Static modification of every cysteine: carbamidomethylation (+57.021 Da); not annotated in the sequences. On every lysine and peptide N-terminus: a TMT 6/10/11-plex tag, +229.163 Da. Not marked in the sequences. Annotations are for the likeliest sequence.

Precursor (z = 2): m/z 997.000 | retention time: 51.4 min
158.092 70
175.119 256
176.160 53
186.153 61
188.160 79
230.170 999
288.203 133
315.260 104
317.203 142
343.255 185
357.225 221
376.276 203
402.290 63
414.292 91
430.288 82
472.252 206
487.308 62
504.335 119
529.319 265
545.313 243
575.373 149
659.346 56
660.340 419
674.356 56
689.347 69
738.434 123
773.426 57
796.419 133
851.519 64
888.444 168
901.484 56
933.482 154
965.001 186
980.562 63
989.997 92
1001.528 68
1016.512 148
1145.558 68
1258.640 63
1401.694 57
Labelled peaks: 175.119 (y1); 343.255 (b1); 414.292 (b2); 529.319 (b3); 689.347 (b4); 888.444 (b6); 1001.528 (b7); 158.092 (y1-NH3); 357.225 (y3-CH4SO); 472.252 (y4-CH4SO); 315.260 (a1); 965.001 (parent-CH4SO 2+); 230.170 (whole tag)
Peptide: LADCAQLLEVDDM[Oxidation]VR
Confidence: near certain
Other contenders: none found
Elemental formula: C80[13C]4H142N21[15N]O29S2; Calculated mass: 1991.9859 Da; Protein's organism: Mus musculus; Order not shown by the fragments: A5-Q6, L8-V14

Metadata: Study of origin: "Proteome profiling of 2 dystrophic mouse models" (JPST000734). The sample material stems from Mus musculus. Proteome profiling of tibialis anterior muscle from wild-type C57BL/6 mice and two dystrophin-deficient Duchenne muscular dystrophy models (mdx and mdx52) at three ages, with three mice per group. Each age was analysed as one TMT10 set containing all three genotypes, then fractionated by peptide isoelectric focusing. Protease used: trypsin. Tandem mass spectra were obtained on Q Exactive by means of HCD fragmentation.